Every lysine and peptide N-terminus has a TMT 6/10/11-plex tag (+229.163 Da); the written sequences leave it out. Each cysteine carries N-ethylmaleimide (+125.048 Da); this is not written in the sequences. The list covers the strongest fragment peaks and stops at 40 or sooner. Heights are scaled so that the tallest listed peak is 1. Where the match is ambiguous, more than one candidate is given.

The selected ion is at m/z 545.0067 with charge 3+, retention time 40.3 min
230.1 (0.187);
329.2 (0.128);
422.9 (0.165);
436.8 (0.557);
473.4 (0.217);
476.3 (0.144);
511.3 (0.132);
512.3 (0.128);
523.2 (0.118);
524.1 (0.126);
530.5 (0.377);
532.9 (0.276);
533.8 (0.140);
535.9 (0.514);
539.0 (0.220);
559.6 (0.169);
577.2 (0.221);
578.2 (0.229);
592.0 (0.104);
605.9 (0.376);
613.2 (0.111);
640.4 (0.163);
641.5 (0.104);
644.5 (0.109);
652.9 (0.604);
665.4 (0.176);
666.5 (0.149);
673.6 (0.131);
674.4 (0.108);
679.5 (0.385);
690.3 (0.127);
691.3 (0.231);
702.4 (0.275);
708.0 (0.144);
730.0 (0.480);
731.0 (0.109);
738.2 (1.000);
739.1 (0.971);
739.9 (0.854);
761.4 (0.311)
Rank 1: VWKPQLFTR (prob. 0.99)
Calculated mass: 1631.9917 Da
Cleavages seen: 7 of 8
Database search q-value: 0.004
Protein: Large ribosomal subunit protein bL28m (Mrpl28, Q9D1B9)
Residues: 104-112
Organism: Mus musculus
Measured neutral mass: 1631.998 Da
Peak assignments: y3 (422.9) | b3++ (436.8) | b4-H2O++ (476.3) | y4 (535.9) | parent-H2O+++ (539.0) | y7++ (559.6) | b6++ (605.9) | y8++ (652.9) | b7++ (679.5) | b8++ (730.0)

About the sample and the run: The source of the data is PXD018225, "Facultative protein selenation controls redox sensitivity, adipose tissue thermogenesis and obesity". Organism(s): Mus musculus. Proteins were proteolysed with trypsin. Setup: LTQ Orbitrap Velos, CID. Fragment tolerance: 0.5 m/z.